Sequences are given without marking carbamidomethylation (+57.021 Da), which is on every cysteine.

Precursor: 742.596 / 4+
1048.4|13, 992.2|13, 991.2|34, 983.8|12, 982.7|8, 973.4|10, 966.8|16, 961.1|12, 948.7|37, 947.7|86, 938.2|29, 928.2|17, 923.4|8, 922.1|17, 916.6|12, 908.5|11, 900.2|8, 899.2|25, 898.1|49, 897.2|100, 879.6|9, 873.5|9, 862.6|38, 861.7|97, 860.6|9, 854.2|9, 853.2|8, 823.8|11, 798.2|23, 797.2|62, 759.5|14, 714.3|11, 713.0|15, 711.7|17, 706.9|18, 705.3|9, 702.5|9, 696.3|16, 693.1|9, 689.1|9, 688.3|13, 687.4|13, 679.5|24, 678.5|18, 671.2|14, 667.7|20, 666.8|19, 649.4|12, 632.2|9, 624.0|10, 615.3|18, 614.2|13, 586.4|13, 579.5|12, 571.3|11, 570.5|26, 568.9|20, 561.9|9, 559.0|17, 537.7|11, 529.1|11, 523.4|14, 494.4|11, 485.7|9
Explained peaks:
678.5: y(5)
908.5: y(7) +DD
797.2: y(13) 2+
861.7: y(14) 2+ +E
897.2: y(15) 2+ +A
947.7: y(16) 2+ +T
991.2: y(17) 2+ +S
759.5: b(7)
873.5: b(8) +N
494.4: b(9) 2+ +N
Ranked matches:
1. AN(deam)SDKELNNSTAEIFSEAHDDFVEKR	likely
2. ANSDKELN(deam)NSTAEIFSEAHDDFVEKR	unlikely
3. ANSDKELNN(deam)STAEIFSEAHDDFVEKR	unlikely
The doubt is over which residue is modified.
Protein: Phospholipid-transporting ATPase DRS2 (DRS2, P39524)
Taxon: Saccharomyces cerevisiae
Precursor neutral mass: 2966.355 Da

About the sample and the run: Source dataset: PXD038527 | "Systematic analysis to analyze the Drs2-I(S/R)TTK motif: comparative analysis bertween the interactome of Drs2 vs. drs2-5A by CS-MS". The origin of the sample is Saccharomyces cerevisiae. The study examines which proteins bind the ISTTK motif in the N-terminal tail of the yeast flippase Drs2. GFP pull-downs after in vivo DSSO crosslinking compare the interactome of Drs2-GFP with that of the drs2-5A-GFP mutant (ISTTK replaced by AAAAA). Sample conditions: material: cells; treatment: DSSO crosslinking 2.5 mM; extract: GFP-Trap pull-down. Protease: trypsin. Instrument used: LTQ Orbitrap Velos. Fragmentation used: CID. Fragment tolerance: 0.5 m/z.